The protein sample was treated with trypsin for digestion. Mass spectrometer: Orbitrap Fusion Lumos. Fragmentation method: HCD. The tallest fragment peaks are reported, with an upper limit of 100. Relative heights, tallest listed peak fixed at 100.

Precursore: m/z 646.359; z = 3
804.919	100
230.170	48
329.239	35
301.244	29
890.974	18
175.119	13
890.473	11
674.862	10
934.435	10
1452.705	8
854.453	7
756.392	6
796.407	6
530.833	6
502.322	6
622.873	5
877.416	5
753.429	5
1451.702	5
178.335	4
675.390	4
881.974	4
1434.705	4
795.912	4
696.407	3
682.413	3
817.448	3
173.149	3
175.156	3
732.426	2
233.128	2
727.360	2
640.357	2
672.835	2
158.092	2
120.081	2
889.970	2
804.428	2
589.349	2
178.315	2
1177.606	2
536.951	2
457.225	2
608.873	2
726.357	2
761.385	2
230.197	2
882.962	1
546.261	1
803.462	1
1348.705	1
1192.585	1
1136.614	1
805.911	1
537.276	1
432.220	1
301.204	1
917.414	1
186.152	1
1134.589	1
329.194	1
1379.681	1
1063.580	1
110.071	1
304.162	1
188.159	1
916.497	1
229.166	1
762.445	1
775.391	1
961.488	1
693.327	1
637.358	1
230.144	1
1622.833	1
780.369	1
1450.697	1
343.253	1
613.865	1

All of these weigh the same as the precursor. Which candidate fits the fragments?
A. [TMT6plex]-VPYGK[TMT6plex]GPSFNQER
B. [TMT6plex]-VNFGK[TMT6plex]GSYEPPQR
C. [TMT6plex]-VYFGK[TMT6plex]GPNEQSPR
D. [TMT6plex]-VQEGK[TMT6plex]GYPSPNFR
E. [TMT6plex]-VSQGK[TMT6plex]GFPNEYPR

The answer is A. Count of matched b and y ions: 21 for A, 4 for B, 4 for C, 4 for D and 4 for E.

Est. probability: 99%
Peaks accounted for: 120.081: imm(F) | 158.092: y1-NH3 | 175.119: y1 | 230.170: tag ion | 301.244: a1 | 304.162: y2 | 329.239: b1 | 432.220: y3 | 502.322: b5++ | 530.833: b6++ | 536.951: y12+++ | 546.261: y4 | 589.349: b3 | 613.865: b8-H2O++ | 622.873: b8++ | 640.357: prec-H2O+++ | 674.862: y10++ | 693.327: y5 | 696.407: b9++ | 732.426: int(PYGK[TMT6plex]G) | 753.429: b10++ | 756.392: y11++ | 780.369: y6 | 795.912: y12-H2O++ | 796.407: y12-NH3++ | 804.919: y12++ | 817.448: b11++ | 877.416: y7 | 881.974: b12++ | 917.414: y8-NH3 | 934.435: y8 | 1348.705: y10